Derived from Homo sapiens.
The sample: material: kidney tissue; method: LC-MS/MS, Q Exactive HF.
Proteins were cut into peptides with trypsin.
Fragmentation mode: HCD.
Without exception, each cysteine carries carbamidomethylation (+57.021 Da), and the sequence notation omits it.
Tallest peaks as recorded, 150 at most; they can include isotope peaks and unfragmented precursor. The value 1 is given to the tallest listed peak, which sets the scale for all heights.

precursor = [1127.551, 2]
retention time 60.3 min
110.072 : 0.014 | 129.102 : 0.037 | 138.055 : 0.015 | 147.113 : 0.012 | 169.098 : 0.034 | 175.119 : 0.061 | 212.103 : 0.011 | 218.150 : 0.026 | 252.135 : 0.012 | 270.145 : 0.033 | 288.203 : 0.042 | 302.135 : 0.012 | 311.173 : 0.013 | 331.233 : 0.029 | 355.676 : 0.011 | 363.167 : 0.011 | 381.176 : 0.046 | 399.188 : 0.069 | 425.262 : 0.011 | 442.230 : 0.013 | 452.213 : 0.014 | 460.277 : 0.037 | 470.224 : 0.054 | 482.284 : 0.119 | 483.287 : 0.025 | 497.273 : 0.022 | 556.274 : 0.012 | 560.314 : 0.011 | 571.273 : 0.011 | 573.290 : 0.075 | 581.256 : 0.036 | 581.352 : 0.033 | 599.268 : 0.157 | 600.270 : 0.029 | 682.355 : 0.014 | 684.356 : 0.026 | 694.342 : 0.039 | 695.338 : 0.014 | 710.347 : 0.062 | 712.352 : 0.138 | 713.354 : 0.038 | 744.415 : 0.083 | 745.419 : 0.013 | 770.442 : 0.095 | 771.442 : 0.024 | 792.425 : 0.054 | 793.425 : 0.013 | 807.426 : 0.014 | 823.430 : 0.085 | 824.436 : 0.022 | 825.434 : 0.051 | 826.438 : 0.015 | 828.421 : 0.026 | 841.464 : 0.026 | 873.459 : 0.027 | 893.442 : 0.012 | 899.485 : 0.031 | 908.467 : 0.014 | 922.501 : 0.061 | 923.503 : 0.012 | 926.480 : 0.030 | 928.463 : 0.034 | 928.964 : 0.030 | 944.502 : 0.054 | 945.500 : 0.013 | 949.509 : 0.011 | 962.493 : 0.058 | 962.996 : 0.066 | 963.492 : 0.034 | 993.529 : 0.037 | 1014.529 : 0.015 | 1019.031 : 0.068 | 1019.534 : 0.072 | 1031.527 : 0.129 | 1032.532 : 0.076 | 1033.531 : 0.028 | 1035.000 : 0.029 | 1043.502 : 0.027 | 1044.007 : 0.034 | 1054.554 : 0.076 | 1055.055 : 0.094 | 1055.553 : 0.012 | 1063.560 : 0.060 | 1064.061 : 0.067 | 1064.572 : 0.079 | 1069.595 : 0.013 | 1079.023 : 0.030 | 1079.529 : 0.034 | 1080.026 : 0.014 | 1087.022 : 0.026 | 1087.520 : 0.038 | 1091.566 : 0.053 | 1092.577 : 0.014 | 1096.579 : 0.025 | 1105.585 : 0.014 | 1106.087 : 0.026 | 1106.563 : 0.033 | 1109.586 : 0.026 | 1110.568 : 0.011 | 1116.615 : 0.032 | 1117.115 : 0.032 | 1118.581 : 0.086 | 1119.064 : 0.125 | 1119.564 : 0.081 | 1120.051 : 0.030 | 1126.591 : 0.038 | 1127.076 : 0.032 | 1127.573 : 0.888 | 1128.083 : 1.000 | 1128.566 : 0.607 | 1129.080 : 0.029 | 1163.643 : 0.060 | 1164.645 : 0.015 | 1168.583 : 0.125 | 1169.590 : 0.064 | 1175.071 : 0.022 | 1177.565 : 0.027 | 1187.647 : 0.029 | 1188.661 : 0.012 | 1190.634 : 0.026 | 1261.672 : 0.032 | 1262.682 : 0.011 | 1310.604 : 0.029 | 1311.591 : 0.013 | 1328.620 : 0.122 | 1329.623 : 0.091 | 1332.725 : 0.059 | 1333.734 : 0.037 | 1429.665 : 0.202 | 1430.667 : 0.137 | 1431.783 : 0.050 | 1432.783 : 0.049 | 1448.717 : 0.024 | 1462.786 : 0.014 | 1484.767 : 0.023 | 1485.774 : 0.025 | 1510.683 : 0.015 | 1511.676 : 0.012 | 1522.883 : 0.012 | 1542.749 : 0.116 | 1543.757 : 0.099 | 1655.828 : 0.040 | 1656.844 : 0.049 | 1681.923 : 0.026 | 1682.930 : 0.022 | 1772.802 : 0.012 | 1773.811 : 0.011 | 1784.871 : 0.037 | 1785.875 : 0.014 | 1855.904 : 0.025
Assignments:
* 110.072 = imm. H
* 169.098 = b2
* 175.119 = y1
* 252.135 = b3-18
* 270.145 = b3
* 288.203 = y2
* 302.135 = internal ATE
* 381.176 = b4-18
* 399.188 = b4
* 425.262 = y3
* 442.230 = a5
* 452.213 = b5-18
* 470.224 = b5
* 482.284 = y4
* 483.287 = y4 iso1
* 571.273 = a6
* 581.256 = b6-18
* 581.352 = y5
* 599.268 = b6
* 600.270 = b6 iso1
* 684.356 = a7
* 694.342 = b7-18
* 712.352 = b7
* 713.354 = b7 iso1
* 744.415 = y6
* 745.419 = y6 iso1
* 807.426 = b8-18
* 825.434 = b8
* 826.438 = b8 iso1
* 828.421 = y14(2+)
* 873.459 = y7
* 908.467 = b9-18
* 926.480 = b9
* 928.463 = y16(2+)
* 928.964 = y16(2+) iso1
* 944.502 = y8
* 945.500 = y8 iso1
* 1031.527 = y9
* 1032.532 = y9 iso1
* 1033.531 = y9 iso2
* 1035.000 = y18-17(2+)
* 1043.502 = y18(2+)
* 1044.007 = y18(2+) iso1
* 1079.023 = y19(2+)
* 1079.529 = y19(2+) iso1
* 1080.026 = y19(2+) iso2
* 1168.583 = y10
* 1169.590 = y10 iso1
* 1310.604 = b12
* 1311.591 = y11-17
* 1328.620 = y11
* 1329.623 = y11 iso1
* 1429.665 = y12
* 1430.667 = y12 iso1
* 1510.683 = b14
* 1511.676 = b14 iso1
* 1542.749 = y13
* 1543.757 = y13 iso1
* 1655.828 = y14
* 1656.844 = y14 iso1
* 1772.802 = b16
* 1773.811 = b16 iso1
* 1784.871 = y15
* 1785.875 = y15 iso1
* 1855.904 = y16
Proposed peptide: PATEAELLTCHSAEYVGHLR (99%)
Molecular formula: C97H152N28O32S
Calculated mass: 2253.0848 Da
Intensity explained: 36%
Bonds covered: 19 of 19
Neutral mass: 2253.087 Da